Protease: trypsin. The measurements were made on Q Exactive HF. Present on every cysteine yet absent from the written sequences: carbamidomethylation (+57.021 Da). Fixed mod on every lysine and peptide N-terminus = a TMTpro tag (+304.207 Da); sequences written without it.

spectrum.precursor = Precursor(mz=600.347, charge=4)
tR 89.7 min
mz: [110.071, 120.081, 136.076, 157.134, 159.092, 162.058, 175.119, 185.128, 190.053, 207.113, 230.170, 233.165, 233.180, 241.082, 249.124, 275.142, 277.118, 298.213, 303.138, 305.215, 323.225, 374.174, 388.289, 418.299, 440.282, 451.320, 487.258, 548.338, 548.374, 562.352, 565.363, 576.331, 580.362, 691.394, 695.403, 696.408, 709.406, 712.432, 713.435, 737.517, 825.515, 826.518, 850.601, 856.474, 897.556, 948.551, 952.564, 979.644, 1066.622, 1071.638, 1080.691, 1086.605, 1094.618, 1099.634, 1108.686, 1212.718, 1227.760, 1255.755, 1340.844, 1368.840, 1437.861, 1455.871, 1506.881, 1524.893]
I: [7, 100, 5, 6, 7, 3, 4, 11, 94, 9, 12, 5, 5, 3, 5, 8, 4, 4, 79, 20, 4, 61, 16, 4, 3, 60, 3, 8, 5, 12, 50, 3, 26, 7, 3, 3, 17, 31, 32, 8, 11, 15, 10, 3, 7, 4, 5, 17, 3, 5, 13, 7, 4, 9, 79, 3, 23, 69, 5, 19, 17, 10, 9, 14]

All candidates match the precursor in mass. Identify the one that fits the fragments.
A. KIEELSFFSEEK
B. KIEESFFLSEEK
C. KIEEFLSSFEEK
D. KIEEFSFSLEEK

C
The b and y ions that match come to 8 for A, 7 for B, 11 for C and 8 for D.

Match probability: 99%
Peak labels: 120.081 imm F; 1108.686 b4; 1255.755 b5; 451.320 y1; 580.362 y2; 1227.760 a5; 305.215 tag ion; 1368.840 b6; 1437.861 b7-H2O; 979.644 b3; 709.406 y3; 1524.893 b8-H2O; 1080.691 a4; 562.352 y2-H2O; 1455.871 b7; 850.601 b2; 737.517 b1; 691.394 y3-H2O; 1340.844 a6; 249.124 EF-CO internal; 277.118 EF internal; 856.474 y4